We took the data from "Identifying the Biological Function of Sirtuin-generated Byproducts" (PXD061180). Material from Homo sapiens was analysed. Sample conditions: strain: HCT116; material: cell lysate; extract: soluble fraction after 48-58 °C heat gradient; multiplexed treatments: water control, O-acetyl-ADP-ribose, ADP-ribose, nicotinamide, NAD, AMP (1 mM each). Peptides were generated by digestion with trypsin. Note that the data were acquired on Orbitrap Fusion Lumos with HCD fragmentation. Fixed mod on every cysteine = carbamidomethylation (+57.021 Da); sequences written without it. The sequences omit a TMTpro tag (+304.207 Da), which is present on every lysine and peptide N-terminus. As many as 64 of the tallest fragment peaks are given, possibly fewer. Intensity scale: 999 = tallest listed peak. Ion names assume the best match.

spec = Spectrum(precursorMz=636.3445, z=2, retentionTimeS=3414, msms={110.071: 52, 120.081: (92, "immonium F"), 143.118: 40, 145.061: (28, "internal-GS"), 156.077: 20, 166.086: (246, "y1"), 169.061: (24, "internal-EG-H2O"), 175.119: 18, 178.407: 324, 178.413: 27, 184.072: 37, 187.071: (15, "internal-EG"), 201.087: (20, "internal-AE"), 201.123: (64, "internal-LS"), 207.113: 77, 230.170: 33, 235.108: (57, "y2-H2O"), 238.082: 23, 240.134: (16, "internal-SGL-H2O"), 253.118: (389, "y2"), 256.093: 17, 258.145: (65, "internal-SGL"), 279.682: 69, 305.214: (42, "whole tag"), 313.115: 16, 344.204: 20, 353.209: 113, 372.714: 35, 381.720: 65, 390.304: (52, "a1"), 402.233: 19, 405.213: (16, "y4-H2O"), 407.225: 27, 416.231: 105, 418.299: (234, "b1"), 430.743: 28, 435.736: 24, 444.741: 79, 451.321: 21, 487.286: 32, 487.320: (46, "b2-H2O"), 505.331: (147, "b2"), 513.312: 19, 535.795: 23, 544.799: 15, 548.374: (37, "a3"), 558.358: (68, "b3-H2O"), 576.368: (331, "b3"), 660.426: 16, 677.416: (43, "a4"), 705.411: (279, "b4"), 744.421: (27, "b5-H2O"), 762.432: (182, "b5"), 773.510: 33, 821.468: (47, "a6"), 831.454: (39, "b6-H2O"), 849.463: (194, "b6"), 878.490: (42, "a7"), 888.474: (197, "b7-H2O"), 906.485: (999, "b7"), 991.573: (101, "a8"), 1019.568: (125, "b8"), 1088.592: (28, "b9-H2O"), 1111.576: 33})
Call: ISAEGSGLSF - high
Modified residues: only the fixed ones
Chemical formula: C50[13C]7H91N11[15N]2O19
Mass error: +1.2 ppm
Protein: Protein LTO1 homolog (LTO1, Q8WV07)
Position in protein: 128-137
Residues the ladder does not order: none